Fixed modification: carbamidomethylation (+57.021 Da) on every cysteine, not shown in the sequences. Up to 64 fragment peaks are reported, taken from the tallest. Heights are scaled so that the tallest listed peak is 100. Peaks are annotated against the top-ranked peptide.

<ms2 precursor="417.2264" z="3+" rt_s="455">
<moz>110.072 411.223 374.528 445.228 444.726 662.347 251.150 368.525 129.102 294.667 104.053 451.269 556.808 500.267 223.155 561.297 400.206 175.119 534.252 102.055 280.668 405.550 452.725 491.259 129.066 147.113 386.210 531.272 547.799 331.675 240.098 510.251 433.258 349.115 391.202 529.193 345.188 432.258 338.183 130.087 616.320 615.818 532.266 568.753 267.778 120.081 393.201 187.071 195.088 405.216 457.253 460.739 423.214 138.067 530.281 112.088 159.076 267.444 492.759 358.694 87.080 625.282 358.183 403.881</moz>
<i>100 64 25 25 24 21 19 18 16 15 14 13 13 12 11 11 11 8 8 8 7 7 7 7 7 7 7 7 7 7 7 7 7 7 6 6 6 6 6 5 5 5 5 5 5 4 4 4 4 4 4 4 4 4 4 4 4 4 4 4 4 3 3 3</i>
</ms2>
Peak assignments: y(1) +K (147.113), y(3) +ER (432.258), y(4) +E (561.297), y(5) +T (662.347), y(5)(2+) (331.675), y(6)(2+) +H (400.206), y(8)(2+) +SL (500.267), y(9)(2+) +L (556.808), b(2) +HL (251.150), b(3) +S (338.183), b(4) +L (451.269), b(5)(2+) +H (294.667), b(6)(2+) +T (345.188), y(1)-18 (129.102), y(1)-17 (130.087), y(6)-18(2+) (391.202), y(8)-18(2+) (491.259), y(9)-18(2+) (547.799), b(4)-18 (433.258), a(2) (223.155), parent-18(3+) (411.223), Imm-E (102.055), Imm-H (110.072), Imm-R-17 (112.088)
Rank 1: HLSLHTEERK
ID confidence: 99%
Close rivals: none
PTMs: none; Elemental formula: C53H88N18O17; Calculated monoisotopic mass: 1248.6575 Da; Error: -0.1 ppm; Intensity explained: 57%; Source protein: Zinc finger protein 827 (ZNF827, Q17R98); Protein positions: 835-844; Protein's organism: Homo sapiens; Residues the ladder does not order: E8-R9

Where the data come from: Sample: Homo sapiens. Experimental condition: strain: U2OS; treatment: untreated; time: 0 h; extract: His10-SUMO-2 conjugate purification (denaturing). Protease used: trypsin. How were the ions fragmented? By HCD.